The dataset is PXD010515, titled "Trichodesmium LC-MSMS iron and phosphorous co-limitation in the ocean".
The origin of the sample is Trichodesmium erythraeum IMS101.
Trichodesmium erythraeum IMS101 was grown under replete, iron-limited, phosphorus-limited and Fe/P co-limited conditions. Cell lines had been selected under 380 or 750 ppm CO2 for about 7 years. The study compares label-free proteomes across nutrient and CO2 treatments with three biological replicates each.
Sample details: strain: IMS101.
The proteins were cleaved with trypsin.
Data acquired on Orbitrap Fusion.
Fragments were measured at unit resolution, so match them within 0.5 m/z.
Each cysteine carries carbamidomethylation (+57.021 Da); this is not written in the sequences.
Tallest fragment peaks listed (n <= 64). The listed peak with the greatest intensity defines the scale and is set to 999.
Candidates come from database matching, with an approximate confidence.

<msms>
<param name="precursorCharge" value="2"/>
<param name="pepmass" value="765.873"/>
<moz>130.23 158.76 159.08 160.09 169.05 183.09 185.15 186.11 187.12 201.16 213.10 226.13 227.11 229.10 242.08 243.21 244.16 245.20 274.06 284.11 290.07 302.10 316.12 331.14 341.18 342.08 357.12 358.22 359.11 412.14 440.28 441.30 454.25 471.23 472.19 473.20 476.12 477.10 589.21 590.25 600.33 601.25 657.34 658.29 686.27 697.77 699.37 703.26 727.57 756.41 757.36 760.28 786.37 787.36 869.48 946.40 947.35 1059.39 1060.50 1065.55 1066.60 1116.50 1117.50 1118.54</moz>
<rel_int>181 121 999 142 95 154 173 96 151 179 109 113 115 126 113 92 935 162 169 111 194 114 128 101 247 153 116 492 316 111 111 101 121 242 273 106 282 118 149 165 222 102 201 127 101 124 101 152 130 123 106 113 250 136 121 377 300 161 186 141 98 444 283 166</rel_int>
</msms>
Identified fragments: 159.08 imm(W), 201.16 a2, 226.13 y2-H2O, 227.11 y2-NH3, 229.10 b2, 244.16 y2, 341.18 y3-NH3, 358.22 y3, 454.25 y4-NH3 or b4-H2O, 471.23 y4, 472.19 b4, 473.20 b4 iso1, 657.34 y5, 786.37 y6, 787.36 y6 iso1, 946.40 y7, 1059.39 y8, 1060.50 b8, 1116.50 y9, 1117.50 y9 iso1
Candidate sequences:
- LDWGLCEWLNPK (prob. 0.99)
Elemental formula: C71H103N17O19S
Organism: Trichodesmium erythraeum
Order taken from the database: L1-D2, P11-K12